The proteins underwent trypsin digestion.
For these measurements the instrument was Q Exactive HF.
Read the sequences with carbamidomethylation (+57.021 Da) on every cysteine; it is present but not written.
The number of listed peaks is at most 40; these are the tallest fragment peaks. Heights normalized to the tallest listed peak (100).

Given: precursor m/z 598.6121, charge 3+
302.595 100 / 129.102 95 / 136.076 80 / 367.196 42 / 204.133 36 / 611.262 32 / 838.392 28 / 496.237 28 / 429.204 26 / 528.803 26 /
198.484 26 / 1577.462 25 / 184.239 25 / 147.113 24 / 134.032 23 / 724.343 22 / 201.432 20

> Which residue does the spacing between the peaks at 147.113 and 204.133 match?
The gap comes to 57.020. The residue that fits is glycine (G), residue mass 57.021.

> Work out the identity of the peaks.
147.113 y1 +K | 204.133 y2 +G | 367.196 y3 +Y | 496.237 y4 +E | 611.262 y5 +D | 724.343 y6 +L | 838.392 y7 +N | 129.102 y1-18 | 136.076 imm(Y)

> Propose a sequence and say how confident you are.
VSYKEDYANLDEYGK
Match confidence: very high

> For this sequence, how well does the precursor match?
Since the calculated m/z is 598.6125, the error works out to -0.6 ppm.

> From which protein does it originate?
Plasma membrane ATPase (ASPBRDRAFT_131155, A0A1L9UCL1), residues 35 to 49.